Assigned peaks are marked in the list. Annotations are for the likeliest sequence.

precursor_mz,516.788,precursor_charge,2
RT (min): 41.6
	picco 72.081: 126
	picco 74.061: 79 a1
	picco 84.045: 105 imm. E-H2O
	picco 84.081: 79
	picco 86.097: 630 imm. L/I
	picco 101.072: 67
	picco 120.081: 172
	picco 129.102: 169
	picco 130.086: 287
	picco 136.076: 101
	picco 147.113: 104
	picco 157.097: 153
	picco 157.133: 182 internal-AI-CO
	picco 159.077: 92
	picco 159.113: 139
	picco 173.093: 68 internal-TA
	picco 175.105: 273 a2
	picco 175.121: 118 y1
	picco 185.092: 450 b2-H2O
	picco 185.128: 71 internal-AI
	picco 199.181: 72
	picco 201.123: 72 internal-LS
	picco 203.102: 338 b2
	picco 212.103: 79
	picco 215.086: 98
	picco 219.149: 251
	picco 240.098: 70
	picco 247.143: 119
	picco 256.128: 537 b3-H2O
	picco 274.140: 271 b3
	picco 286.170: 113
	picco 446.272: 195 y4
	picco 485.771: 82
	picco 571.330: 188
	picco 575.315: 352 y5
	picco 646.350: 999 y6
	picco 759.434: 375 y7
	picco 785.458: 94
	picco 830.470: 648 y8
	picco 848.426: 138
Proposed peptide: TTAIAEALSR (99%)
Mods: none
Elemental formula: C43H77N13O16
Monoisotopic mass: 1031.5611 Da
Bonds covered: 6 of 9
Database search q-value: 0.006
Protein match: Tubulin alpha chain (CAUS1442_LOCUS9479, A0A6T6GA52)
Taxon: Craspedostauros australis
Observed mass: 1031.561 Da
Peptide ends: one end was not made by the enzyme
Order not fixed by the main ion series: A7-S9

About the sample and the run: The material is from Craspedostauros australis. Proteomic characterization of frustule associated components (FACs) from the fouling diatom Craspedostauros australis, to identify the polypeptide (caFAP1) that forms the cell wall coating. Anion-exchange purified FACs were analysed as gel bands, and the whole urea/DTT cell wall extract was analysed in gel pieces. Sample conditions: material: frustule (cell wall) extract. Proteolysis: trypsin. The data come from Q Exactive HF.